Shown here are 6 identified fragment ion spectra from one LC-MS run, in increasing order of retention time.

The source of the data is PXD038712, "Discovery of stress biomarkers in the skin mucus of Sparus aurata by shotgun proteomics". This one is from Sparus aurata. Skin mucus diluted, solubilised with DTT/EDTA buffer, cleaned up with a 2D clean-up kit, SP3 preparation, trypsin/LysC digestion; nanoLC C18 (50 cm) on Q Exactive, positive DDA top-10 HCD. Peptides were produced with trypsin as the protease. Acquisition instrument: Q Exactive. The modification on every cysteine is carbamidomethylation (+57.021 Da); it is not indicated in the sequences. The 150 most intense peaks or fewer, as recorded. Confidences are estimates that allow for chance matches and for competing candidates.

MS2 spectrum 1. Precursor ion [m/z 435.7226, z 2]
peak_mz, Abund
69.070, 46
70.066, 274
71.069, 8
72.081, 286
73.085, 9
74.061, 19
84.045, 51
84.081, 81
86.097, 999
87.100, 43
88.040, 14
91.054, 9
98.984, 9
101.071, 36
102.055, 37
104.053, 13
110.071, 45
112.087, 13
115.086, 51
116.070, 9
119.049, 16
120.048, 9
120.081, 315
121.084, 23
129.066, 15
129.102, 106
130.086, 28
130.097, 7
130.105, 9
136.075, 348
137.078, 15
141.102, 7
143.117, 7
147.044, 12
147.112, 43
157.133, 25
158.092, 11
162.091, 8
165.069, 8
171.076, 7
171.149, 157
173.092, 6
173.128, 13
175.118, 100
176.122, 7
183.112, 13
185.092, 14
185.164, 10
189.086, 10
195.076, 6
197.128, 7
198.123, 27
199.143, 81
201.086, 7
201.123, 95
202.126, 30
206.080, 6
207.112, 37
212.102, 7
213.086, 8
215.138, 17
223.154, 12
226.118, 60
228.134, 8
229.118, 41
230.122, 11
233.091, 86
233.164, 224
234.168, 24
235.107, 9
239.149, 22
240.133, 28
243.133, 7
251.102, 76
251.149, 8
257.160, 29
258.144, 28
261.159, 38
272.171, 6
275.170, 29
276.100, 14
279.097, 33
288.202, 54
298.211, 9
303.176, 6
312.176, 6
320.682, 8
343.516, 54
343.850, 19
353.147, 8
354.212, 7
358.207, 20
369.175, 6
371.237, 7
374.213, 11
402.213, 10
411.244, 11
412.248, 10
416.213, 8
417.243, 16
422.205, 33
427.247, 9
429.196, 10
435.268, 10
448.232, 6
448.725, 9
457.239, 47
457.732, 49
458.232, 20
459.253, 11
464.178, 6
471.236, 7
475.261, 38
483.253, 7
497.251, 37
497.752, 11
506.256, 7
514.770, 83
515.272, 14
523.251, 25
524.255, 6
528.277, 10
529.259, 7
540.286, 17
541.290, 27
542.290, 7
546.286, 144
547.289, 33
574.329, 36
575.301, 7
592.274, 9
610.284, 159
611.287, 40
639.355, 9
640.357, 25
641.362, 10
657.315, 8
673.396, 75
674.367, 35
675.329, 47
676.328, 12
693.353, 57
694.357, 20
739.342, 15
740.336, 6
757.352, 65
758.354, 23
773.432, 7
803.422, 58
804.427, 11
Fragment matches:
y1: 147.11
y2: 275.17
y3: 422.21
y4: 523.25
y5: 610.28
y6: 757.35
b2: 261.16
y1-H2O: 129.10
y1-NH3: 130.09
y2-H2O: 257.16
y2-NH3: 258.14
y3-CH4SO: 358.21
y4-CH4SO: 459.25
y5-CH4SO: 546.29
y5-H2O: 592.27
y6-CH4SO: 693.35
y6-H2O: 739.34
a2: 233.16
int STM[Oxidation]Q: 464.18
imm T: 74.06
imm Q-NH3: 84.05
imm K-NH3: 84.08
imm L/I: 86.10
imm Q: 101.07
imm M: 104.05
imm F: 120.08
imm L/I 13C: 87.10
imm F 13C: 121.08
y1-H2O 13C: 130.11
a2 13C: 234.17
y4 13C: 524.26
y5-CH4SO 13C: 547.29
y5 13C: 611.29
y6-CH4SO 13C: 694.36
y6 13C: 758.35
Top hit: IFSTM[Oxidation]QK
Confidence: high, 99%
Runners-up: nothing close
Matched intensity: 45%
Cleavages seen: 6 of 6
Protein's organism: Sparus aurata
Residues the ladder does not order: none
Probably mixed in: VVVVTAGAR, charge 2, m/z 436.27; its peaks: y1 175.12, b2 199.14, b3 298.21, y3 303.18, y4 374.21, y5 475.26, y6 574.33, y7 673.40

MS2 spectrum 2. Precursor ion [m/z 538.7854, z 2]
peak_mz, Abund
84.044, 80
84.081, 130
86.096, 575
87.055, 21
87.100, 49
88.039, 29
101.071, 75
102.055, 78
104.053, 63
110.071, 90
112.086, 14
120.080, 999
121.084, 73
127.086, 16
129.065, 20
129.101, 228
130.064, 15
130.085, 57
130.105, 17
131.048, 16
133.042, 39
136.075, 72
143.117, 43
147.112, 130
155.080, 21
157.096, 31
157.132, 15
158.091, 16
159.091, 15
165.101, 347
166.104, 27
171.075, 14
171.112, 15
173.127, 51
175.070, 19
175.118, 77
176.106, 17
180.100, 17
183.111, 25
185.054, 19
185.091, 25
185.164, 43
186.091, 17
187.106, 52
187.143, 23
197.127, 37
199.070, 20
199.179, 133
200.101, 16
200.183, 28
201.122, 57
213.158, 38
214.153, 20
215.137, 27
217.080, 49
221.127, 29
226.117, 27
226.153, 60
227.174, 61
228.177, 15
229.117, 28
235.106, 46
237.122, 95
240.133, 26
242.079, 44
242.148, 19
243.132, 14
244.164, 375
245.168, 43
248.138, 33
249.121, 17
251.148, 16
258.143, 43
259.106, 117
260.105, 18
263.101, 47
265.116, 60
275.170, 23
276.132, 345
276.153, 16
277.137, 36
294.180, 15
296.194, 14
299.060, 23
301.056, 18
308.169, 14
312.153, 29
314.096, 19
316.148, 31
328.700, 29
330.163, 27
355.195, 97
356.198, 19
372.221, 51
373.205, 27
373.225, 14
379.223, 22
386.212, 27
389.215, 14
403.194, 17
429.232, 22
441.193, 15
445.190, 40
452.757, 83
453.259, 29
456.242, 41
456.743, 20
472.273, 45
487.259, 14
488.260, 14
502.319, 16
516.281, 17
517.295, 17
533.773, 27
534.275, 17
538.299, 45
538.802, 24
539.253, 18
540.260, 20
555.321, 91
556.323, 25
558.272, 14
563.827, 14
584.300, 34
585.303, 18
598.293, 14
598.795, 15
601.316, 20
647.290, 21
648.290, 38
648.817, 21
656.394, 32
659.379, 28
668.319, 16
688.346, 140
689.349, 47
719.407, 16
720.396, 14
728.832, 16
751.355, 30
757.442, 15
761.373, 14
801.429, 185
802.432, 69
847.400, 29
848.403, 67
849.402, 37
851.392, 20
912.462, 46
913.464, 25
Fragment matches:
y1: 147.11
y2: 244.16
y3: 373.21
y4: 472.27
y5: 601.32
y6: 688.35
y7: 801.43
b2: 276.13
b3: 389.22
y1-H2O: 129.10
y1-NH3: 130.09
y2-H2O: 226.15
y3-H2O: 355.20
y8-NH3: 912.46
y8-H2O²⁺: 456.24
b2-NH3: 259.11
a2: 248.14
int IS-CO: 173.13
int IS-H2O: 183.11
int SE-H2O: 199.07
int IS: 201.12
int QI-CO: 214.15
int SE: 217.08
int EV: 229.12
int QI: 242.15
int ISE-H2O: 312.15
int SEV: 316.15
int ISE: 330.16
int ISEV: 429.23
int SEVE: 445.19
imm E-H2O: 84.04
imm K-NH3: 84.08
imm L/I: 86.10
imm Q: 101.07
imm E: 102.06
imm F: 120.08
imm L/I 13C: 87.10
imm F 13C: 121.08
y1-H2O 13C: 130.11
y2 13C: 245.17
b2 13C: 277.14
y3-H2O 13C: 356.20
y8-H2O²⁺ 13C: 456.74
y6 13C: 689.35
y7 13C: 802.43
y8-NH3 13C: 913.46
Top hit: FQISEVEPK
Confidence: high, 99%
Runners-up: nothing close
Matched intensity: 58%
Cleavages seen: 7 of 8
Protein's organism: Sparus aurata
Residues the ladder does not order: F1-Q2

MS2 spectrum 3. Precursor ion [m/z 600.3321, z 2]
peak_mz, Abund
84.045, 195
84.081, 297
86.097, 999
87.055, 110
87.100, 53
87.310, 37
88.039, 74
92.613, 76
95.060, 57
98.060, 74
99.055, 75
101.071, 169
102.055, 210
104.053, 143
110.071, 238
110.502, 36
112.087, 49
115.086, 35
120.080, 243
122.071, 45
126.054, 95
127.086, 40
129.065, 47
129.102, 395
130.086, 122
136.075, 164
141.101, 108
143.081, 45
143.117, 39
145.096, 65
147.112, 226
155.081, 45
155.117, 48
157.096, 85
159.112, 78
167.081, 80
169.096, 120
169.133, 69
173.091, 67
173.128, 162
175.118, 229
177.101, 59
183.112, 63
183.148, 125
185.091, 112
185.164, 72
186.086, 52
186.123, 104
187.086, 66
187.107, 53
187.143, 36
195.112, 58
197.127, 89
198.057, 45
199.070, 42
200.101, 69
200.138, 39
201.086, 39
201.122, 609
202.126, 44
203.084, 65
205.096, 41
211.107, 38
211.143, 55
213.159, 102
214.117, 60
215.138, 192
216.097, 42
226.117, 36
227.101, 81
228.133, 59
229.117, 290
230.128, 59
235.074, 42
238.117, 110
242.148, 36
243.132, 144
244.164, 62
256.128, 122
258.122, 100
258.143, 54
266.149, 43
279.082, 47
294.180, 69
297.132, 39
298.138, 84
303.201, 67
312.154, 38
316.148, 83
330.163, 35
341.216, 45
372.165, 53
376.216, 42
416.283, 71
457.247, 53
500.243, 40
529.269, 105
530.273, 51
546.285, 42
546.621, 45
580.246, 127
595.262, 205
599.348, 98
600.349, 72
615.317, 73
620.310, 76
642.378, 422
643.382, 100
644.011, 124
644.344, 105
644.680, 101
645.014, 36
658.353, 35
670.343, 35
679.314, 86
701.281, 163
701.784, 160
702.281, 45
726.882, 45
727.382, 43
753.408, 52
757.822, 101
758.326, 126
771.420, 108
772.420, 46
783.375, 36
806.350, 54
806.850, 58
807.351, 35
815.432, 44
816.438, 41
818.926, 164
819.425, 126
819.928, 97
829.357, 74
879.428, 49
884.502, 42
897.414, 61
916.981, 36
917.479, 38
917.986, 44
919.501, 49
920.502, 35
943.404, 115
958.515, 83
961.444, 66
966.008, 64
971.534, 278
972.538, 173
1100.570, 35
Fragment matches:
y1: 147.11
y3: 303.20
y4: 416.28
y6: 642.38
y7: 771.42
y8: 884.50
y9: 971.53
y10: 1100.57
b2: 229.12
b3: 316.15
y1-H2O: 129.10
y1-NH3: 130.09
y7-H2O: 753.41
b2-H2O: 211.11
b3-H2O: 298.14
a2: 201.12
int ESL-H2O: 312.15
int ESL: 330.16
imm E-H2O: 84.05
imm K-NH3: 84.08
imm L/I: 86.10
imm E: 102.06
imm L/I 13C: 87.10
a2 13C: 202.13
y6 13C: 643.38
y7 13C: 772.42
y9 13C: 972.54
Top hit: VESLEPEIGVK
Confidence: high, 99%
Runners-up: nothing close
Matched intensity: 35%
Cleavages seen: 8 of 10
Protein's organism: Sparus aurata
Residues the ladder does not order: P6-E7, G9-V10

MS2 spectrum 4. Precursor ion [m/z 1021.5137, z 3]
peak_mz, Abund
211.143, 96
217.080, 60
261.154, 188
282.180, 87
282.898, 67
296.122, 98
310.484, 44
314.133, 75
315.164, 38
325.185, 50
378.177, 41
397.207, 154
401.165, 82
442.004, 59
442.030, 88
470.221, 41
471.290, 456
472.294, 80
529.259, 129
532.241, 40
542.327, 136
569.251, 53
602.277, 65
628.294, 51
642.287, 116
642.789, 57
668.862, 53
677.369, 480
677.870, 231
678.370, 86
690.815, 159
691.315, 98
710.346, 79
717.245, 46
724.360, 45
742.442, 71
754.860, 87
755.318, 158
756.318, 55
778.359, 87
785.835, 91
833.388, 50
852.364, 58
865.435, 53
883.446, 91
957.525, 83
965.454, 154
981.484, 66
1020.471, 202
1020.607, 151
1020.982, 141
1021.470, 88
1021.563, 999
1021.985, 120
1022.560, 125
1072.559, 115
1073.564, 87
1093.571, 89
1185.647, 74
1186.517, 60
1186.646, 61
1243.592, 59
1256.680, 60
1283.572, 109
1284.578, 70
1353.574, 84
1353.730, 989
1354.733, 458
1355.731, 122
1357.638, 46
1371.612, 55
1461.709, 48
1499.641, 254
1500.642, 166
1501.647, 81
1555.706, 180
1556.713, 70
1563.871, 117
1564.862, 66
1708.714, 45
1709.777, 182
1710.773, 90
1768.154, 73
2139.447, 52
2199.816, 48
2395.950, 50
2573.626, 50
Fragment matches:
y2: 261.15
y4: 471.29
y5: 542.33
y7: 742.44
y9: 957.53
y10: 1072.56
y11: 1185.65
y12: 1256.68
y13: 1353.73
y13²⁺: 677.37
y15: 1563.87
b2: 217.08
b3: 314.13
b4: 401.17
b9²⁺: 470.22
b15: 1499.64
b17: 1709.78
y13-NH3²⁺: 668.86
b3-H2O: 296.12
b14-NH3: 1353.57
int PI: 211.14
int IPA: 282.18
int NSL: 315.16
int PIN: 325.19
int GEPI: 397.21
int PSESK: 529.26
int PPASTD: 569.25
y4 13C: 472.29
y13²⁺ 13C: 677.87
y13²⁺ 13C2: 678.37
y10 13C: 1073.56
y11 13C: 1186.65
y13 13C: 1354.73
y13 13C2: 1355.73
b15 13C: 1500.64
b15 13C2: 1501.65
y15 13C: 1564.86
b17 13C: 1710.77
Top hit: DTPSESKPPASTDGEPIPAIDTNSLAPINK
Confidence: fairly high, 90%
Runners-up: nothing close
Matched intensity: 54%
Cleavages seen: 14 of 29
Protein's organism: Sparus aurata
Residues the ladder does not order: D1-T2, E5-P9, A10-E15, P16-I17, T22-N23, S24-L25, P27-I28, N29-K30

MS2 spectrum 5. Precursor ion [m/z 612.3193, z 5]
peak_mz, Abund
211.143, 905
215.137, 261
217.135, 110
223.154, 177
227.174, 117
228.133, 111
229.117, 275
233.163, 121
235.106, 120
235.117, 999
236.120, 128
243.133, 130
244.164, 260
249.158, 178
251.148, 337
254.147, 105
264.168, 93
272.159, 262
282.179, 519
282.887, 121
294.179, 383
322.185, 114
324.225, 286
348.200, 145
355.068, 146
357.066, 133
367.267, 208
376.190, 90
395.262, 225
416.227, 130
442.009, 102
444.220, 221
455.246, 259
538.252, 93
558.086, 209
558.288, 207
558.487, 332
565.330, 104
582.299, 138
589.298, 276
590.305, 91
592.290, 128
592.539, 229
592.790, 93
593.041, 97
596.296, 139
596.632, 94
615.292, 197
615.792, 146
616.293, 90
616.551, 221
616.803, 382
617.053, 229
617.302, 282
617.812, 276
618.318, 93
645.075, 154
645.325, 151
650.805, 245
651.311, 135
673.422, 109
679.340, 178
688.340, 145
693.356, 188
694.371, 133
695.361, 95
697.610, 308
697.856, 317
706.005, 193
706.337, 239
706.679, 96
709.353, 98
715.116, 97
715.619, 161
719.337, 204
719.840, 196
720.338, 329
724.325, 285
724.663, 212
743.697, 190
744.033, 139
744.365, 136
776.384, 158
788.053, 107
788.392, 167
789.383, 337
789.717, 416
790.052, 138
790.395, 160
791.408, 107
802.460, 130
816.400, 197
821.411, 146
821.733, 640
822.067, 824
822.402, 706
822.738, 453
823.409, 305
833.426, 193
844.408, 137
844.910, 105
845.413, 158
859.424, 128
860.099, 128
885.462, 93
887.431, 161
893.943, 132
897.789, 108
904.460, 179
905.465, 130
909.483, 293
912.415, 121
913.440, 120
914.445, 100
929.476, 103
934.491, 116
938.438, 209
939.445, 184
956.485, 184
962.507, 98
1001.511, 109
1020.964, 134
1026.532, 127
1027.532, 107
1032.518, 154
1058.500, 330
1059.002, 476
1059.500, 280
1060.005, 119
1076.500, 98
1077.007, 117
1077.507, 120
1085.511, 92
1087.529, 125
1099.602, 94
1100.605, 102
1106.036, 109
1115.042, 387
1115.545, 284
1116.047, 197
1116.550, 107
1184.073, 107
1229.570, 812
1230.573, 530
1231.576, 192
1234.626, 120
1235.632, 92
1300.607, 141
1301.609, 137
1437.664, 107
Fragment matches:
y2: 294.18
y5: 565.33
y6: 694.37
y8: 938.44
y9²⁺: 538.25
y11: 1229.57
y11²⁺: 615.29
y12: 1300.61
y12²⁺: 650.81
y13: 1437.66
y13²⁺: 719.34
y15²⁺: 844.41
y16²⁺: 893.94
y16³⁺: 596.30
y19²⁺: 1058.50
y19³⁺: 706.01
y20²⁺: 1115.04
y20³⁺: 743.70
y21³⁺: 789.38
y22³⁺: 821.73
y23³⁺: 859.42
y25³⁺: 929.48
y25⁵⁺: 558.09
b3: 272.16
y20-H2O²⁺: 1106.04
b3-H2O: 254.15
a3: 244.16
int IAP: 282.18
int HLA: 322.19
int PIL: 324.23
int LPH: 348.20
int IAPI: 395.26
y25⁵⁺ 13C: 558.29
y25⁵⁺ 13C2: 558.49
y16³⁺ 13C: 596.63
y11²⁺ 13C: 615.79
y11²⁺ 13C2: 616.29
y12²⁺ 13C: 651.31
y19³⁺ 13C: 706.34
y13²⁺ 13C: 719.84
y13²⁺ 13C2: 720.34
y20³⁺ 13C: 744.03
y20³⁺ 13C2: 744.37
y21³⁺ 13C: 789.72
y21³⁺ 13C2: 790.05
y22³⁺ 13C: 822.07
y22³⁺ 13C2: 822.40
y22³⁺ 13C3: 822.74
y15²⁺ 13C: 844.91
y15²⁺ 13C2: 845.41
y8 13C: 939.45
y19²⁺ 13C: 1059.00
y19²⁺ 13C2: 1059.50
y19²⁺ 13C3: 1060.01
y20²⁺ 13C: 1115.55
y20²⁺ 13C2: 1116.05
y20²⁺ 13C3: 1116.55
y11 13C: 1230.57
y11 13C2: 1231.58
y12 13C: 1301.61
Top hit: SIAPILPHLAEEVHLHAPGHDEEGTLFK
Confidence: high, 99%
Runners-up: nothing close
Matched intensity: 49%
Cleavages seen: 16 of 27
Protein's organism: Sparus aurata
Residues the ladder does not order: S1-A3, P4-I5, A10-E12, H14-L15, P18-G19, D21-E22, G24-L26, F27-K28

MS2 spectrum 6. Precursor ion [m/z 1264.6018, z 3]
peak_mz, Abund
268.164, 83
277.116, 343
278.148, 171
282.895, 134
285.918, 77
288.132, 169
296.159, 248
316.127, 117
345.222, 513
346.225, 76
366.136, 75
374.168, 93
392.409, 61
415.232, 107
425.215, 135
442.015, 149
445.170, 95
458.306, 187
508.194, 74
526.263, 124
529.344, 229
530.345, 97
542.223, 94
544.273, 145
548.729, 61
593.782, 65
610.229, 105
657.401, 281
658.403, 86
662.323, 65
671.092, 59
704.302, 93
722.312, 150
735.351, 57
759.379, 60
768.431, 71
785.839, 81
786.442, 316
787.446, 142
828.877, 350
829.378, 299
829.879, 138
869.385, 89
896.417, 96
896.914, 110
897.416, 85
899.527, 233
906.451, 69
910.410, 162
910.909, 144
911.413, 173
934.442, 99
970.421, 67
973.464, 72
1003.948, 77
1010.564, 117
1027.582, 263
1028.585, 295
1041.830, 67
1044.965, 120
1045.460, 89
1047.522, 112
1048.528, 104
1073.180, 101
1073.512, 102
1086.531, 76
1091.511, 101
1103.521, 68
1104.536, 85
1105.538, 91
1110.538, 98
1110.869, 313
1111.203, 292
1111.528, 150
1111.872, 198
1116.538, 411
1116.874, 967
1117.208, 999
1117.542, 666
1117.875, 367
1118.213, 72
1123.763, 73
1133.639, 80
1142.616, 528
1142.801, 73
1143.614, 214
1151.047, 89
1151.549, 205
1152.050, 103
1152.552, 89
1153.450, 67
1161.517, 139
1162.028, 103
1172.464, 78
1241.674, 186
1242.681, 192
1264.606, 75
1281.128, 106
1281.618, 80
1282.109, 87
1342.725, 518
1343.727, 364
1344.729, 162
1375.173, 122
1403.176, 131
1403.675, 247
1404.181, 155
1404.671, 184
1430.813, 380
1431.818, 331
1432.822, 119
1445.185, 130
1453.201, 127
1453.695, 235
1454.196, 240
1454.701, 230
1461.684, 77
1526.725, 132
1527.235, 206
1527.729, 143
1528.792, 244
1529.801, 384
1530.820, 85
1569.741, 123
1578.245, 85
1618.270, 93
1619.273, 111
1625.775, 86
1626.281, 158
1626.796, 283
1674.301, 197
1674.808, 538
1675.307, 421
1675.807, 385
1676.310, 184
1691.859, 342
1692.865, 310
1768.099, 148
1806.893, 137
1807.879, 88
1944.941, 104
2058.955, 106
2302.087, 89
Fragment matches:
y3: 345.22
y4: 458.31
y5: 529.34
y6: 657.40
y7: 786.44
y8: 899.53
y9: 1027.58
y10: 1142.62
y11: 1241.67
y12: 1342.73
y13: 1528.79
y14: 1691.86
y15: 1806.89
y19²⁺: 1151.05
y21²⁺: 1281.13
y24²⁺: 1453.20
y25²⁺: 1526.73
y27²⁺: 1625.78
y28²⁺: 1674.30
b3: 316.13
b4: 445.17
b5: 542.22
y7-H2O: 768.43
y9-NH3: 1010.56
b7-H2O: 722.31
b8-H2O: 869.39
b9-H2O: 970.42
a3: 288.13
int PPT-H2O: 278.15
int PPT: 296.16
int FEP: 374.17
int PPTFT: 544.27
y3 13C: 346.23
y5 13C: 530.35
y6 13C: 658.40
y7 13C: 787.45
y9 13C: 1028.59
y10 13C: 1143.61
y19²⁺ 13C: 1151.55
y19²⁺ 13C2: 1152.05
y19²⁺ 13C3: 1152.55
y11 13C: 1242.68
y12 13C: 1343.73
y12 13C2: 1344.73
y24²⁺ 13C: 1453.70
y24²⁺ 13C2: 1454.20
y24²⁺ 13C3: 1454.70
y25²⁺ 13C: 1527.24
y25²⁺ 13C2: 1527.73
y13 13C: 1529.80
y27²⁺ 13C: 1626.28
y27²⁺ 13C2: 1626.80
y28²⁺ 13C: 1674.81
y28²⁺ 13C2: 1675.31
y28²⁺ 13C3: 1675.81
y14 13C: 1692.87
Top hit: [Gln->pyro-Glu]-QGFEPPTFTGWFLGWNHDYWTVDQLEQAIGRL
Confidence: high, 99%
Runners-up: nothing close
Matched intensity: 47%
Cleavages seen: 20 of 31
Protein's organism: Sparus aurata
Residues the ladder does not order: Q1-F3, P6-T7, T9-W11, F12-L13, G14-H17, G30-L32